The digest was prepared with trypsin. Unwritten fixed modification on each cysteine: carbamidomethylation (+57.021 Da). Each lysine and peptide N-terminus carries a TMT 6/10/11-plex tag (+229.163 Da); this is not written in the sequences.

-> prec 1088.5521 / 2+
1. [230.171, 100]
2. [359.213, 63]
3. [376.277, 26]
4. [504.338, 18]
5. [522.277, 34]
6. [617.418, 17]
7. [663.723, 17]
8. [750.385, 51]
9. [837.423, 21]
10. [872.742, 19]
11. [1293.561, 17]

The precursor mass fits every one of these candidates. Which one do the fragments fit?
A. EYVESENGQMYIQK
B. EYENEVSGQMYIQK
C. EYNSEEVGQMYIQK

A - EYVESENGQMYIQK. Compare the matched b and y ions: 7 for A, 5 for B and 5 for C.

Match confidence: near certain
Ions assigned:
230.17,whole tag
359.21,b1
376.28,y1
504.34,y2
522.28,b2
617.42,y3
750.39,b4
837.42,b5